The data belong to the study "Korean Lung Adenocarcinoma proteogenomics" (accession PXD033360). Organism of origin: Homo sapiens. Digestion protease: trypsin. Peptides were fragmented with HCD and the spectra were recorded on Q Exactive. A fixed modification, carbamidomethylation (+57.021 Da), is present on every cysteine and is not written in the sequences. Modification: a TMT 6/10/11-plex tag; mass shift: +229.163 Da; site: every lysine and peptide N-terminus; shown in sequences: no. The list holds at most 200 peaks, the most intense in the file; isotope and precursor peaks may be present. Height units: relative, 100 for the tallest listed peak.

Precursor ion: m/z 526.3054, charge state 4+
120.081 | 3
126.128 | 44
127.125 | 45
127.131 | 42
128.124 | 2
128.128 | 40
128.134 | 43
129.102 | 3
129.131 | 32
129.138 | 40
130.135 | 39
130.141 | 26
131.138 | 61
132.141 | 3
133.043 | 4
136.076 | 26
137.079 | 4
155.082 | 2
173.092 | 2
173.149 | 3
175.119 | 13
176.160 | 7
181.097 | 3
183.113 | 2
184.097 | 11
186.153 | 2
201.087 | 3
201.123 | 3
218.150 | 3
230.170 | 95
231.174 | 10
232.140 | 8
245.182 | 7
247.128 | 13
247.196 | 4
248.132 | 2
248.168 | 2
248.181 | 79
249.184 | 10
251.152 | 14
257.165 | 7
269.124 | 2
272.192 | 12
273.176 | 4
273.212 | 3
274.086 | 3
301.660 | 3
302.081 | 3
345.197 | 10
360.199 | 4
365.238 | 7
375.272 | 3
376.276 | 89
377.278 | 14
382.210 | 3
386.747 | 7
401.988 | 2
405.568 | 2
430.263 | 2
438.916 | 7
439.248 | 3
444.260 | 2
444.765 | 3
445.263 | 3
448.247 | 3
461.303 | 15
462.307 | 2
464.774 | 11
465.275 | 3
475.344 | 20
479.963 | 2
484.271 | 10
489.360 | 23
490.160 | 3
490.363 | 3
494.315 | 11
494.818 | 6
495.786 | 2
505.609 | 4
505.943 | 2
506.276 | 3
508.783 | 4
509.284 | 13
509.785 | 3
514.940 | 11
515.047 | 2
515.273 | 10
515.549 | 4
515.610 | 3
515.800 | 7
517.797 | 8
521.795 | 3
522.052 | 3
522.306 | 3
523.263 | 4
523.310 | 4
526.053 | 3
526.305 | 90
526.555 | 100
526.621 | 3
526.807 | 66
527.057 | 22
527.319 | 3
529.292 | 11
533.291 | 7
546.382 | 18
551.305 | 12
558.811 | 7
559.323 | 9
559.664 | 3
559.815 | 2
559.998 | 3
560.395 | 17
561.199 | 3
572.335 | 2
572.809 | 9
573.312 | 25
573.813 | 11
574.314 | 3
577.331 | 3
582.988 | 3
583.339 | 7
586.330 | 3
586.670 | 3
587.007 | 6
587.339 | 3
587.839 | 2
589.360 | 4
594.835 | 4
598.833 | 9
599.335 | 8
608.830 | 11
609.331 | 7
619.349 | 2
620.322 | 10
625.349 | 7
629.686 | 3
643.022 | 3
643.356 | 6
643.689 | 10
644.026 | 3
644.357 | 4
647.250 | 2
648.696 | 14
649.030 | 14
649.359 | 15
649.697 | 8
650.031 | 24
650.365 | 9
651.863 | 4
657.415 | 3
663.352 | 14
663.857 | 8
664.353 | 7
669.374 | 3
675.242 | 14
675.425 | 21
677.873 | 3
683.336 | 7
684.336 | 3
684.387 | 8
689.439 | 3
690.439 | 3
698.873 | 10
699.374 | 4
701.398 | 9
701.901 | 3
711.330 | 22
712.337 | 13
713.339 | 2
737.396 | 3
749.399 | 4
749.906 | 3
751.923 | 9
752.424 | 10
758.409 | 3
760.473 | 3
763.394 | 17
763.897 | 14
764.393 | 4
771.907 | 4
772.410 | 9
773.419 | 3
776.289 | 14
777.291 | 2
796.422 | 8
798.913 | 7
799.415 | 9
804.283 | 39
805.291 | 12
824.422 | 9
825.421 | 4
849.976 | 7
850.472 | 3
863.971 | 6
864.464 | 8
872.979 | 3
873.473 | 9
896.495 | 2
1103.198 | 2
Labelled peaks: 126.128 reporter, 127.125 reporter, 127.131 reporter, 128.124 reporter, 128.128 reporter, 128.134 reporter, 129.131 reporter, 129.138 reporter, 130.135 reporter, 130.141 reporter, 131.138 reporter, 132.141 reporter isotope, 230.170 whole tag, 231.174 whole tag isotope, 245.182 y2++, 251.152 b2++, 272.192 y3-NH3++, 345.197 b1, 376.276 y1, 377.278 y1 isotope, 445.263 y6++, 448.247 b9+++, 464.774 b6++, 465.275 b6++ isotope, 484.271 b2-NH3, 489.360 y2, 490.363 y2 isotope, 514.940 b11+++, 515.273 b11+++ isotope, 515.610 b11+++ 2nd isotope, 522.052 p-NH3++++, 522.306 p-NH3++++ isotope, 523.310 y7++, 526.305 p++++, 526.555 p++++ isotope, 526.807 p++++ 2nd isotope, 527.057 p++++ 3rd isotope, 529.292 b7++, 560.395 y3, 583.339 b3-NH3, 598.833 b8-NH3++, 599.335 b8-NH3++ isotope, 643.356 y9-NH3++, 651.863 y9++, 663.352 b9-NH3++, 663.857 b9-NH3++ isotope, 664.353 b9-NH3++ 2nd isotope, 684.387 b4-NH3, 689.439 y4, 690.439 y4 isotope, 698.873 b10-NH3++, 699.374 b10-NH3++ isotope, 701.398 y10++, 701.901 y10++ isotope, 751.923 y11++, 752.424 y11++ isotope, 760.473 y5, 763.394 b11-NH3++, 763.897 b11-NH3++ isotope, 764.393 b11-NH3++ 2nd isotope, 771.907 b11++, 798.913 b12-NH3++, 799.415 b12-NH3++ isotope, 863.971 b13++
Potential peptides:
* DRVTVQEREAEALK [99%]
Monoisotopic mass: 2101.1897 Da; Explained intensity: 57%; Protein: Microfibrillar-associated protein 1 (MFAP1, P55081); Measured neutral mass: 2101.192 Da; Residues the ladder does not order: none